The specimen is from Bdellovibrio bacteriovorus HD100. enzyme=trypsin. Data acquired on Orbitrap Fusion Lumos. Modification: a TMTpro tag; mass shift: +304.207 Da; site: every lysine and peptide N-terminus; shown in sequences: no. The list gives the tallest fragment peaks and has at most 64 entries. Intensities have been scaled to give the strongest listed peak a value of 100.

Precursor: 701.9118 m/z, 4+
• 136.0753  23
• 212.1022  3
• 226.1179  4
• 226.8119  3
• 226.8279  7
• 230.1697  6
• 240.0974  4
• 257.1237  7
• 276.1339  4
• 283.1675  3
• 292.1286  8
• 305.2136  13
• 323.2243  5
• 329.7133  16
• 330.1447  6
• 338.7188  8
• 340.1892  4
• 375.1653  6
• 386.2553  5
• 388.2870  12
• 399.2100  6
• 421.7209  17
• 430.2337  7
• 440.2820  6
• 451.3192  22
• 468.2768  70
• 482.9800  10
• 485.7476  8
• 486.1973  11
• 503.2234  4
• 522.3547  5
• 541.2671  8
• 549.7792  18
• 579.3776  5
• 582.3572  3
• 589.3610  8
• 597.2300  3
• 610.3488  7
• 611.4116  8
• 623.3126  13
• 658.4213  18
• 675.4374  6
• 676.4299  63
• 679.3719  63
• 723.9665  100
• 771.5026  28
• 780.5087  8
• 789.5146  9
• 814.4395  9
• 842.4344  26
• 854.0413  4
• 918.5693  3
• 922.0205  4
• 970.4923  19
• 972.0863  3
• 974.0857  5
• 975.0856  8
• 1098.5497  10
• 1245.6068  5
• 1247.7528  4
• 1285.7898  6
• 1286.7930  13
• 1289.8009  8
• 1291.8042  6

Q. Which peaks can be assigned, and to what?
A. 136.0753: Y immonium | 212.1022: internal PN | 226.1179: internal PQ | 257.1237: internal QQ | 276.1339: internal QF | 292.1286: internal YQ | 305.2136: tag ion | 338.7188: y3 2+ | 375.1653: internal PNY | 440.2820: a1 | 451.3192: y1 | 468.2768: b1 | 482.9800: y7 3+ | 503.2234: internal PNYQ | 579.3776: y2 | 611.4116: y5 2+ | 658.4213: y3-H2O | 675.4374: y6 2+ | 676.4299: y3 | 679.3719: b3 | 723.9665: y7 2+ | 771.5026: y4-H2O | 780.5087: y8 2+ | 789.5146: y4 | 814.4395: a4 | 842.4344: b4 | 854.0413: y9 2+ | 970.4923: b5 | 1098.5497: b6

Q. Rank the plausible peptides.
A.
#1 YPNYQQFIPQKLPQK, confident, 99%